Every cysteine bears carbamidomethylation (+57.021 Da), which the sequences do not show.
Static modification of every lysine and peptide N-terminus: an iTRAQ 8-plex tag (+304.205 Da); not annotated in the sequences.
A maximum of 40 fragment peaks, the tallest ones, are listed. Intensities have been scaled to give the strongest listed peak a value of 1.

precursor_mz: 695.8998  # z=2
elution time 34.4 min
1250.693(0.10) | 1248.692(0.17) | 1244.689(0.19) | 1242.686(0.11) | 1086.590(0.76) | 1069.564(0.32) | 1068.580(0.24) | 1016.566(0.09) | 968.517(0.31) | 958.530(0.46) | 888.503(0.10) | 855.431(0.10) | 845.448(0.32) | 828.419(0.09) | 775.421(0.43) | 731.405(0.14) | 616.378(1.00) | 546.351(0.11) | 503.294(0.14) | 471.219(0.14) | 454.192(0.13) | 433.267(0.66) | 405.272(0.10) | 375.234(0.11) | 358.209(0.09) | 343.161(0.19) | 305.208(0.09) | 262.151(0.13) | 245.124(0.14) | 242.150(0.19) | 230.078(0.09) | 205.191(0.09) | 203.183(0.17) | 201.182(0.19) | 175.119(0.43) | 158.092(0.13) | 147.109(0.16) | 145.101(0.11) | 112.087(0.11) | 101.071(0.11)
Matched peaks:
* 101.071 = immonium Q
* 112.087 = immonium R-NH3
* 158.092 = y1-NH3
* 175.119 = y1
* 230.078 = internal ND
* 242.150 = internal IQ
* 245.124 = y2-NH3
* 262.151 = y2
* 343.161 = internal IND
* 358.209 = y3-NH3
* 375.234 = y3
* 405.272 = a1
* 433.267 = b1
* 471.219 = internal NDIQ
* 503.294 = y4
* 546.351 = b2
* 616.378 = y5
* 731.405 = y6
* 775.421 = b4
* 828.419 = y7-NH3
* 845.448 = y7
* 888.503 = b5
* 958.530 = y8
* 1016.566 = b6
Leading candidate: QINDIQLSR, 99%
Chemical formula: C52[13C]7H103N18[15N]O19
Calculated mass: 1389.7883 Da
Error: -2.3 ppm
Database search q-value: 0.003
Protein's organism: Capra hircus

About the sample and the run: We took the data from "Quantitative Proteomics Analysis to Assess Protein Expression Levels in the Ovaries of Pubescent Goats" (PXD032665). organism=Capra hircus. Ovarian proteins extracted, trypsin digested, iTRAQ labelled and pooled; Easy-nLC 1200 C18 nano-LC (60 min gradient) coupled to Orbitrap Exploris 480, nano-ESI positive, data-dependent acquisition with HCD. Experimental condition: strain: Anhui white goat; material: ovary; itraq mix: prepubertal and pubertal ovaries. The protease here was trypsin.